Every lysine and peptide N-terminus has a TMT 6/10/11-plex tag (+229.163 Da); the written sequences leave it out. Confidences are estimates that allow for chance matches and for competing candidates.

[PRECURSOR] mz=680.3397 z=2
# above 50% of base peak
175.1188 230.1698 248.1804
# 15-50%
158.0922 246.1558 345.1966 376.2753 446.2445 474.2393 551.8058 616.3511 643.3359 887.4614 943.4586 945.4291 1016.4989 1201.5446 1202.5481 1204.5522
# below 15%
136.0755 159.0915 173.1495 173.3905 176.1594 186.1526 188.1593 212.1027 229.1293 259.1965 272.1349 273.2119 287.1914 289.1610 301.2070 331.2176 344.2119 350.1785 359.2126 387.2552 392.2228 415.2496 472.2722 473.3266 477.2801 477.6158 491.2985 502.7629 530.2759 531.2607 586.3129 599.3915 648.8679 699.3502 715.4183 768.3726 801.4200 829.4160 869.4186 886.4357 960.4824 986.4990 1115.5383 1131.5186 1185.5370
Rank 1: GQGGGGWGGQNR
Confidence: secure, 99%
Could also be: none
Elemental formula: C53[13C]4H87N20[15N]O18; Precursor mass error: +0.4 ppm; Matched intensity: 39%; Bond coverage: 10 of 11; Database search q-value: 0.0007; Precursor neutral mass: 1358.665 Da; Order not shown by the fragments: none
Marked peaks:
y1-NH3 158.0922
imm(W) 159.0915
y1 175.1188
whole tag 230.1698
a1 259.1965
y2-NH3 272.1349
b1 287.1914
y2 289.1610
a2 387.2552
b2 415.2496
b3 472.2722
y4 474.2393
y5 531.2607
b5 586.3129
b6 643.3359
a7 801.4200
b7 829.4160
b8-NH3 869.4186
b8 886.4357
b9 943.4586
y10 945.4291

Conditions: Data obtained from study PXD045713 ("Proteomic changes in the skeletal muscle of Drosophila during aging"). The sample comes from Drosophila melanogaster. The sample: run type: fraction series; strain: w1118; material: thorax (skeletal muscle), male; mixed conditions: age 1 week and 8 weeks; fraction: 12. The protease here was trypsin. Acquisition: HCD on Orbitrap Fusion.